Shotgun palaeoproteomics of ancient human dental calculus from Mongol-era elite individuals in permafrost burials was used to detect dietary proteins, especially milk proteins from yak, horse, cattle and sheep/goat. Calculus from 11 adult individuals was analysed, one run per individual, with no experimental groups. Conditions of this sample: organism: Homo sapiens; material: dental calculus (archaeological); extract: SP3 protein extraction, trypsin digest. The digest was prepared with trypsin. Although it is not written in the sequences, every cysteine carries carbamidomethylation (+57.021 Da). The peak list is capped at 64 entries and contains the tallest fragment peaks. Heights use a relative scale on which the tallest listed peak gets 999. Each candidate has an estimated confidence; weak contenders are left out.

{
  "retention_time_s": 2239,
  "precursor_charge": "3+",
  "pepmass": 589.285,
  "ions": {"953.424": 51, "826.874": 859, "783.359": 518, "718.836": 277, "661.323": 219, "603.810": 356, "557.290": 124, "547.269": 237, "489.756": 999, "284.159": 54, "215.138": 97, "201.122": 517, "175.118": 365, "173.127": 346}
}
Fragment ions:
y1 +R: 175.118
y8++: 489.756
y9++ +D: 547.269
y10++ +L: 603.810
y11++ +D: 661.323
y12++ +D: 718.836
y13++ +E: 783.359
y14++ +S: 826.874
b2 +LS: 201.122
a2: 173.127
Peptide candidates:
  LSEDDLDGFRQEVSR: 99%
Modifications: none; Formula: C73H116N22O29; Share of listed intensity explained: 93%; Bonds covered: 8 of 14; Measured neutral mass: 1764.833 Da; Residues the ladder does not order: G8-S14